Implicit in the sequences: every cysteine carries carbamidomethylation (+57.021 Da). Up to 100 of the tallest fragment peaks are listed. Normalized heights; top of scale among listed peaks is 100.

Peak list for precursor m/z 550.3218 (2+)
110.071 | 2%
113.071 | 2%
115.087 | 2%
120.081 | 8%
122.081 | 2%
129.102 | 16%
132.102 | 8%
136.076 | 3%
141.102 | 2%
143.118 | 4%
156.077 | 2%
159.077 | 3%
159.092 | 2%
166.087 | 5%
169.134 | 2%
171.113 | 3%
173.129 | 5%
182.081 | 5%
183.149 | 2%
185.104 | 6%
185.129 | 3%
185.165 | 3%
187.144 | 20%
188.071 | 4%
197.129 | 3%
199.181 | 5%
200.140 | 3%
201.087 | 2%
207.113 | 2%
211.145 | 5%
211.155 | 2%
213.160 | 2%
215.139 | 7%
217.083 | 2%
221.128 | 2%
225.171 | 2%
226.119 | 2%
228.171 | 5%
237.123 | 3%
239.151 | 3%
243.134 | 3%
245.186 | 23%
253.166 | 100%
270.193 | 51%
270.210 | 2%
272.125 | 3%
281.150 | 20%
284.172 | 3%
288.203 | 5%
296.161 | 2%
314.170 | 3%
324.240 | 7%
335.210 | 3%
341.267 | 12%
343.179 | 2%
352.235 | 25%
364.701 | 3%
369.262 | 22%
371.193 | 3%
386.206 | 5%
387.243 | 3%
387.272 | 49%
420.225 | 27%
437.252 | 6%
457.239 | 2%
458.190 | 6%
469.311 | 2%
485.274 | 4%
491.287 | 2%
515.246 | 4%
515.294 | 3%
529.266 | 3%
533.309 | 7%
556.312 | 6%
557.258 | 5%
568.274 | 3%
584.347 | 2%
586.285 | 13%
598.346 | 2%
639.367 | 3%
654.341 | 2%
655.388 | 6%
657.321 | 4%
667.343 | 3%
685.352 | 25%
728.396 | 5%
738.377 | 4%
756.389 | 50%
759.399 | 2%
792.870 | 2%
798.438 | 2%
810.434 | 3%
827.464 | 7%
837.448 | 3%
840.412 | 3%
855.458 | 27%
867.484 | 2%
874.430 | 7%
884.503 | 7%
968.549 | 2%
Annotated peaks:
132.10 y1
143.12 a2
171.11 b2
245.19 y2
272.13 int(AEA)
343.18 b7^2+
371.19 int(AEAV)
386.21 int(AKGE)
485.27 b5
556.31 b6
667.34 b7-H2O
685.35 b7
728.40 a8
738.38 b8-H2O
756.39 b8
827.46 a9
837.45 b9-H2O
855.46 b9
968.55 b10
Leading candidate: VAKGEAEAVIL - confident
Mods: none; Formula: C49H86N12O16; Monoisotopic mass: 1098.6285 Da; Precursor error: +0.5 ppm; Explained intensity: 24%; Bond coverage: 7 of 10; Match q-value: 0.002; Organism: Caenorhabditis elegans; Peptide ends: one end was not made by the enzyme

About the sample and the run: The sample comes from Caenorhabditis elegans. Sample details: strain: syp-4::ha(ie29); gfp::cosa-1(meIs8); genotype: HA-tagged SYP-4, GFP-tagged COSA-1; material: meiotic nuclei from germline; time: young adult (48 hours after L1); medium: peptone-enriched nematode growth medium with E. coli OP50; treatment: bait: anti-HA antibody (SYP-4::HA); extract: anti-HA immunoprecipitation, in-gel digestion. Enzyme used for proteolysis: chymotrypsin.